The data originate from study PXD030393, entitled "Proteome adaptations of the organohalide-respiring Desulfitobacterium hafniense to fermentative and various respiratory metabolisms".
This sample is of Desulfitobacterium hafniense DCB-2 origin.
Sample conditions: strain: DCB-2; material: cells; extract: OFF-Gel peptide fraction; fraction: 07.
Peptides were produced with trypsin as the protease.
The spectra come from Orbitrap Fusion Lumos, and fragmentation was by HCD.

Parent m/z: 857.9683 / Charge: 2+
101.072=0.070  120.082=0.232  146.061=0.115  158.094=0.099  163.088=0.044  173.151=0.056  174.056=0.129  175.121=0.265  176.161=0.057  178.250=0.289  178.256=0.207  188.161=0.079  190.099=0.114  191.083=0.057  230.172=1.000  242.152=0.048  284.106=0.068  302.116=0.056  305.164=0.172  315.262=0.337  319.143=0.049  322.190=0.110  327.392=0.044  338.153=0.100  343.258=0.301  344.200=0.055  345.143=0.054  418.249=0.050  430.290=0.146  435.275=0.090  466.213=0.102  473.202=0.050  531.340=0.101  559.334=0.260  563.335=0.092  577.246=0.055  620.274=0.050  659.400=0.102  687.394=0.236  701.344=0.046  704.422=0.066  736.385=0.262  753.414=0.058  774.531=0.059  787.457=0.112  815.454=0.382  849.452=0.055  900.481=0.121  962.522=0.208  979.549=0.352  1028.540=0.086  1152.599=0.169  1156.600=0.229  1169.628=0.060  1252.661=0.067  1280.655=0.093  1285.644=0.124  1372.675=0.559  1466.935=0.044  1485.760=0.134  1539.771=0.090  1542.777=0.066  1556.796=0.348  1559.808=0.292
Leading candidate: [+229.1629]-ISEQQFW[+3.9949]QIFR
Certainty: 90%
Bonds covered: 10 of 10; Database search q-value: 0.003; Protein match: Uncharacterized protein (Dhaf_3033, B8FZZ5); Organism: Desulfitobacterium hafniense; Neutral mass: 1713.922 Da; Order not fixed by the main ion series: none
Identified fragments: 101.072 [imm. Q]; 120.082 [imm. F]; 158.094 [y1-NH3]; 175.121 [y1]; 230.172 [whole tag]; 242.152 [int QI]; 305.164 [y2-NH3]; 315.262 [a1]; 319.143 [int W[+3.9949]Q]; 322.190 [y2]; 338.153 [int FW[+3.9949]]; 343.258 [b1]; 345.143 [int SEQ]; 418.249 [y3-NH3]; 430.290 [b2]; 435.275 [y3]; 466.213 [int QFW[+3.9949]]; 473.202 [int SEQQ]; 531.340 [a3]; 559.334 [b3]; 563.335 [y4]; 659.400 [a4]; 687.394 [b4]; 736.385 [y5-NH3]; 753.414 [y5]; 787.457 [a5]; 815.454 [b5]; 849.452 [precursor-NH3++]; 900.481 [y6]; 962.522 [b6]; 1028.540 [y7]; 1152.599 [b7]; 1156.600 [y8]; 1252.661 [a8]; 1280.655 [b8]; 1285.644 [y9]; 1372.675 [y10]